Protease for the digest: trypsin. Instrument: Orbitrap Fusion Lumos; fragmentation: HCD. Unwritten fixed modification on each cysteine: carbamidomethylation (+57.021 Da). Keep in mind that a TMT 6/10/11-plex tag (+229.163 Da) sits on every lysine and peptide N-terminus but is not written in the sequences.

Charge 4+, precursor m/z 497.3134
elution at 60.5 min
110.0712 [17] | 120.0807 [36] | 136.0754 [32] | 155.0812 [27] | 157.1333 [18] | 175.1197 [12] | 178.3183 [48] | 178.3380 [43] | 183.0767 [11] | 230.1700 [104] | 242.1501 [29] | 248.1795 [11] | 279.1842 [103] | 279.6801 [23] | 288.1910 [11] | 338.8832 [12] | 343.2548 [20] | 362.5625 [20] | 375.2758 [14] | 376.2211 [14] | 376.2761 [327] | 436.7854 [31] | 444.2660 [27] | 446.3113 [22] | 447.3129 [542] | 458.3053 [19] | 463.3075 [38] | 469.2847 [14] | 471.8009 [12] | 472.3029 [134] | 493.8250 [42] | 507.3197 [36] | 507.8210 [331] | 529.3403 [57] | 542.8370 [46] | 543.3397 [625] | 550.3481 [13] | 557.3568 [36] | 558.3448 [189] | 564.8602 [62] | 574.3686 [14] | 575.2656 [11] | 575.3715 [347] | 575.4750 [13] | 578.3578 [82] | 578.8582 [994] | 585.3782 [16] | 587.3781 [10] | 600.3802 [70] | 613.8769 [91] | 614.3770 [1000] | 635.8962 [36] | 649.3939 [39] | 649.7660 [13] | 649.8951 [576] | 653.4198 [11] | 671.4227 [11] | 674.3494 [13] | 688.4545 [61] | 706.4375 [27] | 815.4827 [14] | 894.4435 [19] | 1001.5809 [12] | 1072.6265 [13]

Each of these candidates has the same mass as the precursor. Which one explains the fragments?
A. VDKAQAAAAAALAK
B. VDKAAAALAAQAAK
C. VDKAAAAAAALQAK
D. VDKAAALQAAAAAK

VDKAAAAAAALQAK (C). Matched b and y fragment ions: 4 for A, 7 for B, 14 for C and 6 for D.

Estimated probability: 99%
Peak annotations:
y1 376.2761
y2 447.3129
y3 575.3715
y3²⁺ 288.1910
y4 688.4545
b2 444.2660
b4²⁺ 436.7854
b5²⁺ 472.3029
b6²⁺ 507.8210
b7²⁺ 543.3397
b8²⁺ 578.8582
b9²⁺ 614.3770
b10²⁺ 649.8951
b11²⁺ 706.4375
y3-H2O 557.3568
y3-NH3 558.3448
y4-NH3 671.4227
LQ internal 242.1501
cleaved tag 230.1700